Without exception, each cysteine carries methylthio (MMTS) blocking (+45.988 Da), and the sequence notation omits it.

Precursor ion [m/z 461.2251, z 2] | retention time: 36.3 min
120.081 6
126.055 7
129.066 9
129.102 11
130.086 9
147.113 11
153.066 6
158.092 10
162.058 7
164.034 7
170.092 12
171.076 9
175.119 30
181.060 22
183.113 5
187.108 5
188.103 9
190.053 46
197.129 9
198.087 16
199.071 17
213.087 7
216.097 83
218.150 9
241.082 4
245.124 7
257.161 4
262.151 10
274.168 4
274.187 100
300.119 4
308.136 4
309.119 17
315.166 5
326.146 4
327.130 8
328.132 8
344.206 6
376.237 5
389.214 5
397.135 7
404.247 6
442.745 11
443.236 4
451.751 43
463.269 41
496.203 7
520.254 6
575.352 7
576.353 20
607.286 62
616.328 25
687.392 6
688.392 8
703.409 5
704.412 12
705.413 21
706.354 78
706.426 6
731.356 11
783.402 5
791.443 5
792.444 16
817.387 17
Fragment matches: y1 (175.12) | y2 (274.19) | y3 (389.21) | y4 (520.25) | y5 (607.29) | y6 (706.35) | b2 (216.10) | b3 (315.17) | y1-17 (158.09) | y2-17 (257.16) | y7-17 (817.39) | b2-18 (198.09) | b2-17 (199.07) | a2 (188.10) | int. VS (187.11)
Possible sequences:
1. SQVSMDVR (0.99)
Modifications: none | Formula: C36H64N12O14S | Monoisotopic mass: 920.4386 Da | Intensity explained: 45% | Bond coverage: 6 of 7 | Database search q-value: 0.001 | Order not shown by the fragments: S1-Q2

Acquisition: This one is from Marchantia polymorpha. Proteolytic enzyme: trypsin. The instrument was Orbitrap Exploris 480, and the fragmentation method was HCD.